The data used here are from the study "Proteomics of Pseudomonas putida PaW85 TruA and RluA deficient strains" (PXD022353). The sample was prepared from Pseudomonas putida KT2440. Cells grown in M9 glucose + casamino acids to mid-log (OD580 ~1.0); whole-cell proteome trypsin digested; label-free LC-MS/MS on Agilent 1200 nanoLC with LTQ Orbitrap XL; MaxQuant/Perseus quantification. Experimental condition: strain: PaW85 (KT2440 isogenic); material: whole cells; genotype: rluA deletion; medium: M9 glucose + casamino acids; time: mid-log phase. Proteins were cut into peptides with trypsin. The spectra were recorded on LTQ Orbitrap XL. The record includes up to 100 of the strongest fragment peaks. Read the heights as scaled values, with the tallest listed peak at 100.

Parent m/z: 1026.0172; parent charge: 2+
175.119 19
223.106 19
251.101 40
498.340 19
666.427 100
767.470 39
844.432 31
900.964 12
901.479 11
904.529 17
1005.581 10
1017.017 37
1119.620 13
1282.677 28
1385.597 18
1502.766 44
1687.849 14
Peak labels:
  175.119 y1
  498.340 y4
  666.427 y6
  767.470 y7
  904.529 y8
  1005.581 y9
  1119.620 y10
  1282.677 y11
  1502.766 y13
  1687.849 y15
  844.432 y15++
  900.964 y16++
  251.101 b2
  1385.597 b12
  223.106 a2
  1017.017 p-H2O++
Potential peptides:
1. SYIGQGYYNTHTPAPILR: high
Chemical formula: C94H139N25O27; Calculated mass: 2050.0272 Da; Mass error: -3.6 ppm; Explained intensity: 98%; Backbone bonds with an ion: 11 of 17; Observed mass: 2050.020 Da; Order taken from the database: S1-Y2, G4-Q5, G6-Y7, P13-A14, P15-L17